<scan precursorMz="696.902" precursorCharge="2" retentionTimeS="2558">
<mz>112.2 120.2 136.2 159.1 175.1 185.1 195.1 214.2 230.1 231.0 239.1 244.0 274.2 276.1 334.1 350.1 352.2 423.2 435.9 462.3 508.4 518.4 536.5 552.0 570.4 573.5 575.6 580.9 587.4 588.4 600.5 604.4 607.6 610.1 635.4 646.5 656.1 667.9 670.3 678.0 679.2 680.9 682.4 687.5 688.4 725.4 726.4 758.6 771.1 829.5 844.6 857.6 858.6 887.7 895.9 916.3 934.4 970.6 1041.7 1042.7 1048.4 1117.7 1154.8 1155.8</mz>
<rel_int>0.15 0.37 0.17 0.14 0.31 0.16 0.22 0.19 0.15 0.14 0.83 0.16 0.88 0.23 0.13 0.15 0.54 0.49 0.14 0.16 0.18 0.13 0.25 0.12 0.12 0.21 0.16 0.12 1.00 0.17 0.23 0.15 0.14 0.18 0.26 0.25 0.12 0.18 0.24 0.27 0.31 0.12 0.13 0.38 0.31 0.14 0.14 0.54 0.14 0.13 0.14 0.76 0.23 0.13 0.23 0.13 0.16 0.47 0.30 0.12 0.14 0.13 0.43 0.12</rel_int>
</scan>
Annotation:
ion	m/z
y1	175.1
y6	600.5
y7	687.5
y8	758.6
y9	857.6
y10	970.6
y11	1041.7
y12	1154.8
y13++	646.5
b2	239.1
b3	352.2
b4	423.2
b5	536.5
b6	635.4
y7-NH3	670.3
b3-H2O	334.1
b5-H2O	518.4
a5	508.4
a6	607.6
y9 iso1	858.6
y11 iso1	1042.7
y12 iso1	1155.8
Proposed sequence: THLAIVASGAPLSR
Certainty: 99%
Runners-up: none found
Source protein: Anthranilate phosphoribosyltransferase (trpD, A9W900); Species: Methylorubrum extorquens; Measured neutral mass: 1391.789 Da

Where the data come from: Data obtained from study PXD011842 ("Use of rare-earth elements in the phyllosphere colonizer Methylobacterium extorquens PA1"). Source organism: Methylorubrum extorquens PA1. Sample conditions: strain: PA1; material: bacterial cells. Protease: trypsin. Spectra from Orbitrap Fusion, fragmentation method HCD. MS2 resolution: low (0.5 m/z tolerance).